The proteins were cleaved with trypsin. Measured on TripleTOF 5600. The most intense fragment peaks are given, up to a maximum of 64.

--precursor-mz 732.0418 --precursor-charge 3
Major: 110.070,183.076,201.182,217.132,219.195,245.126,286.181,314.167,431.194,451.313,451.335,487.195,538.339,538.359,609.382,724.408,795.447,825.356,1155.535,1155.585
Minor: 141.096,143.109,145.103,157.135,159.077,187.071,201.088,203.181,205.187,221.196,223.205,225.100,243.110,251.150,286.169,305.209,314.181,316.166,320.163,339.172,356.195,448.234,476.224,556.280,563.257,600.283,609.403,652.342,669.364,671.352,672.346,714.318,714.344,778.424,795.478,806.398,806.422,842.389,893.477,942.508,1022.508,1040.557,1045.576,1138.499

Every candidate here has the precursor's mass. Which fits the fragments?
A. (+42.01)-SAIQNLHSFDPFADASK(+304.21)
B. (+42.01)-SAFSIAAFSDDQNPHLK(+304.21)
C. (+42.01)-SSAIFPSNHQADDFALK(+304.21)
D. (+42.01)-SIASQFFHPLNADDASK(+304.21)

A fits best.

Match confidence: confident, 99%
Explained peaks:
| m/z | ion |
|---|---|
| 110.070 | H immonium |
| 183.076 | b2-H2O+ |
| 201.088 | b2+ |
| 286.181 | a3+ |
| 305.209 | intact tag |
| 314.167 | b3+ |
| 316.166 | int(PFA) |
| 451.313 | y1+ |
| 538.359 | y2+ |
| 556.280 | b5+ |
| 609.382 | y3+ |
| 652.342 | b6-NH3+ |
| 669.364 | b6+ |
| 724.408 | y4+ |
| 778.424 | y5-NH3+ |
| 795.447 | y5+ |
| 806.422 | b7+ |
| 942.508 | y6+ |
| 1022.508 | b9-H2O+ |
| 1138.499 | b10-NH3+ |
| 1155.535 | b10+ |